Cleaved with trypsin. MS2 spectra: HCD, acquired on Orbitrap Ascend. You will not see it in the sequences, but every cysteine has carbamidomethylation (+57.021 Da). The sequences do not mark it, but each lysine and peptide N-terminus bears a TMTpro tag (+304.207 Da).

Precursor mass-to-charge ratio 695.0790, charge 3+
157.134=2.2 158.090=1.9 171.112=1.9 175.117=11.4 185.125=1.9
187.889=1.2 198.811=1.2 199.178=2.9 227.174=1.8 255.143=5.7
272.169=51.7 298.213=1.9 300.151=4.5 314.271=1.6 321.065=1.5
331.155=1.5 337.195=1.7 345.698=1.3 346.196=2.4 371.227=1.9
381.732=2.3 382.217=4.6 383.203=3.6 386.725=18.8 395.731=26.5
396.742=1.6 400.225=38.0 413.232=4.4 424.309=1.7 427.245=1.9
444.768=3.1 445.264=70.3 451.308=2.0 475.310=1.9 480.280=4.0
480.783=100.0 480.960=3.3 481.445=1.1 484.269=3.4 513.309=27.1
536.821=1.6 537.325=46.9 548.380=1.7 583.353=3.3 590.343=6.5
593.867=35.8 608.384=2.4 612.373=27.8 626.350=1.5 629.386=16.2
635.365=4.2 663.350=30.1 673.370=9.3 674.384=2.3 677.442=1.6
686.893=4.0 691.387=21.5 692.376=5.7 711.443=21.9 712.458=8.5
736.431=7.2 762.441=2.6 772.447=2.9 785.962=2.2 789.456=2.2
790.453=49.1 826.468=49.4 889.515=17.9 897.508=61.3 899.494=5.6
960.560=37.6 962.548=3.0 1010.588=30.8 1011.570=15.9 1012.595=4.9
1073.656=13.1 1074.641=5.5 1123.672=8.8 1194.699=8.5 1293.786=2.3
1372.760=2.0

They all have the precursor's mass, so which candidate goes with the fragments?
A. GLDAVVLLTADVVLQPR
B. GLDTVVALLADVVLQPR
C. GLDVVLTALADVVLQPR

Choice B (GLDTVVALLADVVLQPR). The matched b and y ions number 9 for A, 17 for B and 11 for C.

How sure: 0.99
Assigned peaks:
- 897.508: y8+
- 272.169: y2+
- 826.468: y7+
- 790.453: b5+
- 400.225: y3+
- 960.560: b7+
- 1010.588: y9+
- 612.373: y5+
- 513.309: y4+
- 711.443: y6+
- 691.387: b4+
- 889.515: b6+
- 175.117: y1+
- 673.370: b4-H2O+
- 1123.672: y10+
- 1194.699: y11+
- 590.343: b3+
- 255.143: y2-NH3+
- 382.217: y3-H2O+
- 300.151: internal LAD
- 413.232: internal LLAD
- 383.203: y3-NH3+
- 199.178: internal LL-CO
- 772.447: b5-H2O+
- 1293.786: y12+
- 158.090: y1-NH3+
- 171.112: internal VA
- 475.310: b2+
- 371.227: internal TVVA
- 185.125: internal AL
- 227.174: internal LL